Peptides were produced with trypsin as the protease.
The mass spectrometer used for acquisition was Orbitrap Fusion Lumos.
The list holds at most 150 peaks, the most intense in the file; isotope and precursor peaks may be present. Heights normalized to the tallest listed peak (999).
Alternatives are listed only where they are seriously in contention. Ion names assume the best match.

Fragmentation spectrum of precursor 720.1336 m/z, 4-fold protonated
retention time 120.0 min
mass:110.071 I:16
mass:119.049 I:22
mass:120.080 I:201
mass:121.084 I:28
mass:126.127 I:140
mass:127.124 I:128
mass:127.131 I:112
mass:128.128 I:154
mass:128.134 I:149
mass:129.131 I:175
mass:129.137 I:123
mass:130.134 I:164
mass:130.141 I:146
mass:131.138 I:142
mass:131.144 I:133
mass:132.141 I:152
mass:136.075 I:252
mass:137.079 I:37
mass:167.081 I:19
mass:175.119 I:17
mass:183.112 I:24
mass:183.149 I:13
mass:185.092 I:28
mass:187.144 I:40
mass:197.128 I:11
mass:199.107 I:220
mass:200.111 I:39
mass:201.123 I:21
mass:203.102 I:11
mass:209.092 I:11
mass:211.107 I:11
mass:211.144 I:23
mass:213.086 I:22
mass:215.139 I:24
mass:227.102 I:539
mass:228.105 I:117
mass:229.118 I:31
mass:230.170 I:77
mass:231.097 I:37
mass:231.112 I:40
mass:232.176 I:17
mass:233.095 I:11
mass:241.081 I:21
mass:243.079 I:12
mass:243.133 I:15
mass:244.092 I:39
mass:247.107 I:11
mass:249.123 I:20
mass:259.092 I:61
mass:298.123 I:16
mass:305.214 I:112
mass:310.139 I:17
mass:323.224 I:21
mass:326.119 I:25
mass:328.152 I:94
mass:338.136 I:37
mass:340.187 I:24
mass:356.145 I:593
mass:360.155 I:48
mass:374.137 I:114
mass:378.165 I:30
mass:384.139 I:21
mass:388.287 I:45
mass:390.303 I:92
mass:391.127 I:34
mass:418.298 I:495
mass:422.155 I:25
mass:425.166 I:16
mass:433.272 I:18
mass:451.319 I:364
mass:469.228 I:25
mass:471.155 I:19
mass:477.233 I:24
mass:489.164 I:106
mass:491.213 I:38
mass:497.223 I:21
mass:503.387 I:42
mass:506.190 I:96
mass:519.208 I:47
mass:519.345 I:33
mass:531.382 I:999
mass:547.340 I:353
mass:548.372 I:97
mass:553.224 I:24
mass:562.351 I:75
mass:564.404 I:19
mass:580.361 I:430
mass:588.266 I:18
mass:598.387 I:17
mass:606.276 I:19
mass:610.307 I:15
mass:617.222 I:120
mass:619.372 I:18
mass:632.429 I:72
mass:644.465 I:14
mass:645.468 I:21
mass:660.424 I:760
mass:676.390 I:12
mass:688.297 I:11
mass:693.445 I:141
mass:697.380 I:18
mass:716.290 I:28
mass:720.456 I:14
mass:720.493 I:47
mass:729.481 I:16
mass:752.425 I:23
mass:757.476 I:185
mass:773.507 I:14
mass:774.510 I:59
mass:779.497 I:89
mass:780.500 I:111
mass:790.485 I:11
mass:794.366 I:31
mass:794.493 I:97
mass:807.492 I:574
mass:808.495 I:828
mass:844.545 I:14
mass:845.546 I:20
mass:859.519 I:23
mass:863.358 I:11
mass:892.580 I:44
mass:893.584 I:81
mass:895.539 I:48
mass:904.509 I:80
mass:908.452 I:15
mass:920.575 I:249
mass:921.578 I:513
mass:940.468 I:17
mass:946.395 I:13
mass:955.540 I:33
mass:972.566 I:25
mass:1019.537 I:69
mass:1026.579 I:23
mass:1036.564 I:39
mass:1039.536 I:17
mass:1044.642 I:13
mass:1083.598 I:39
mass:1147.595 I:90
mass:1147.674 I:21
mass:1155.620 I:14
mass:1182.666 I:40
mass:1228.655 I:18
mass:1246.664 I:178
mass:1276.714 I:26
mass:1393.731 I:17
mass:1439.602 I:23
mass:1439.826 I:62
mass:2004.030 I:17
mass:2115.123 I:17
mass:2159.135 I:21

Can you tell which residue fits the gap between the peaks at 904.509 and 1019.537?
With a residue mass of 115.027, aspartate (D) matches the gap of 115.028.

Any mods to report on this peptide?
Yes. Reportable: a TMTpro tag on the N-terminus, oxidation on M5 and a TMTpro tag on K19.

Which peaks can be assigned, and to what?
y1 451.32, y2 580.36, y3 693.45, y4 794.49, y5 895.54, y6 1026.58, y7 1155.62, b1 418.30, b2 531.38, b4 757.48, b5 904.51, b6 1019.54, b7 1147.60, b8 1246.66, b9 1393.73, y2-H2O 562.35, b6-CH4SO 955.54, b7-CH4SO 1083.60, b8-CH4SO 1182.67, b8-H2O 1228.66, a1 390.30, a2 503.39, a4 729.48, int(IPE) 340.19, int(VEM) 360.16, int(PEM[+15.9949]) 374.14, int(FTE) 378.17, int(M[+15.9949]DQ) 391.13, int(VFTE) 477.23, int(PEM[+15.9949]D) 489.16, int(PEM[+15.9949]DQ) 617.22, int(PEM[+15.9949]DQV) 716.29, Imm-F 120.08, tag ion 305.21, reporter 126.13, reporter 127.12, reporter 127.13, reporter 128.13, reporter 128.13, reporter 129.13, reporter 129.14, reporter 130.13, reporter 130.14, reporter 131.14, reporter 131.14, reporter 132.14, Imm-F 13C 121.08

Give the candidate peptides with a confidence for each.
[+304.2071]-LIPEM[+15.9949]DQVFTEVEMTTLEK[+304.2071]
Posterior probability: 98%

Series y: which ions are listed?
y1, y2, y3, y4, y5, y6 and y7.